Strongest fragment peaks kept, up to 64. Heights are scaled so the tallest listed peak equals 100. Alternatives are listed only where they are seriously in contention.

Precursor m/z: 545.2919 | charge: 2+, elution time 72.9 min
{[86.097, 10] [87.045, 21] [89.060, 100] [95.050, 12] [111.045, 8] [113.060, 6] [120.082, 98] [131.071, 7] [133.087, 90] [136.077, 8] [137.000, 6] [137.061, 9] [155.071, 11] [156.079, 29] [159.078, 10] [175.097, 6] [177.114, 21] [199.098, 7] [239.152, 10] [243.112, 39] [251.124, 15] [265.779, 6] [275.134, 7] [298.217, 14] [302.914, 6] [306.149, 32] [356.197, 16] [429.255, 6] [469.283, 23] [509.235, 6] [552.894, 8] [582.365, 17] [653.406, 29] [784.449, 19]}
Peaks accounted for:
- y1, 156.079
- y2, 243.112
- y3, 356.197
- y4, 469.283
- y5, 582.365
- y6, 653.406
- y7, 784.449
- b2, 159.078
- b3, 306.149
- int(AIL), 298.217
- int(MAIL), 429.255
- immonium L/I, 86.097
- immonium F, 120.082
Best match: TGFMAILLSH
Posterior probability: 0.99
Mods: none
Calculated mass: 1088.5689 Da
Precursor error: +0.4 ppm
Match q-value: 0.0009
Measured neutral mass: 1088.569 Da
Peptide ends: one end was not made by the enzyme

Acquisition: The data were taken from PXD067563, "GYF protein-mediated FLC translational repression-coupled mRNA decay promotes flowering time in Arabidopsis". Taxonomy: Arabidopsis thaliana. Sample details: material: seedlings; time: 1 week old; genotype: wild type; treatment: GFP-Trap pull-down; extract: GFP-Trap immunoprecipitate, on-bead digest. Proteolysis: trypsin. The instrument in this experiment was Orbitrap Eclipse; ions were fragmented by HCD.